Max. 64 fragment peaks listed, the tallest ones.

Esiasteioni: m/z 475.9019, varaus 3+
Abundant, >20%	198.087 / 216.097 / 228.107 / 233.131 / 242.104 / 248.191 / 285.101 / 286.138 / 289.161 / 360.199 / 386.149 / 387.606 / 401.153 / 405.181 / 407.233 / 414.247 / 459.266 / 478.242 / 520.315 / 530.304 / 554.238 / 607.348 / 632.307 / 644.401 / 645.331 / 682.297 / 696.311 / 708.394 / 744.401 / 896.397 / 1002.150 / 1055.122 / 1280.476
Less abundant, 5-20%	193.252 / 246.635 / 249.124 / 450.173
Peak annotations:
242.104: b_4(2+)
285.101: b_2
286.138: int VDA
289.161: y_3
360.199: y_4
386.149: b_3
459.266: y_5
530.304: y_6
554.238: b_5
645.331: y_7
682.297: b_6
744.401: y_8
896.397: b_8
Possible identities:
* HM[Oxidation]TPAQVDAVAGGR [99%]
Modifications: oxidation on M2 | Chemical formula: C58H96N20O20S | Calculated mass: 1424.6830 Da | Error: +0.6 ppm | Share of listed intensity explained: 51% | Cleavages seen: 10 of 13 | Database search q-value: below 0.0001 | Species: Chlorobaculum tepidum | Measured neutral mass: 1424.684 Da | Order taken from the database: H1-M2, G12-R14

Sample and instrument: The biological source of the sample is Chlorobaculum tepidum TLS. Sample details: material: whole cell lysate; time: 40 hours post incubation. Enzyme used for proteolysis: trypsin. Fragmentation | HCD.